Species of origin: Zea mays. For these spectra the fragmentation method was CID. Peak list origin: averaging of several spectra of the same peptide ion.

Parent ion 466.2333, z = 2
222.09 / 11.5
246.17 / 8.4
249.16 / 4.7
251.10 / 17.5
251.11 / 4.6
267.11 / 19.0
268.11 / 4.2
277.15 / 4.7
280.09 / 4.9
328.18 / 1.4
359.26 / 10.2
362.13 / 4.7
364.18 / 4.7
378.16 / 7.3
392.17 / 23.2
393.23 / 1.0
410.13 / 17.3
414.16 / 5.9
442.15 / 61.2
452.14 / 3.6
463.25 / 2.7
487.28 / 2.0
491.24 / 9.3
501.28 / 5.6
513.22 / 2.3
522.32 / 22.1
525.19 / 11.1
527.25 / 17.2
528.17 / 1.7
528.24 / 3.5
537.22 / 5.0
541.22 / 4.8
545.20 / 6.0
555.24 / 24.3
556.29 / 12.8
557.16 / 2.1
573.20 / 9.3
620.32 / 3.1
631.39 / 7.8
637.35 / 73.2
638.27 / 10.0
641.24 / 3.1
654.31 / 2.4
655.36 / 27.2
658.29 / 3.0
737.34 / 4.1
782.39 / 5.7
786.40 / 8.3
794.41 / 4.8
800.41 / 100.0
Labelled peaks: y(2)+ +VK (246.17) | y(3)+ +I (359.26) | y(4)+ +Y (522.32) | y(5)+ +D (637.35) | y(6)+ +Y (800.41) | b(3)+ +MYD (410.13) | b(4)+ +Y (573.20) | y(5)-NH3+ (620.32) | y(6)-H2O+ (782.39) | a(2)+ (267.11) | a(4)+ (545.20) | int. YI-CO (249.16) | int. YI (277.15) | int. DYI (392.17) | int. YDY (442.15) | int. DYIV (491.24) | int. YDYI (555.24) | a(2)+ M+1 (268.11)
Call: MYDYIVK [confident]
Molecular formula: C44H66N8O12S
Theoretical neutral mass: 930.4521 Da
Matched intensity: 66%
Order not shown by the fragments: V6-K7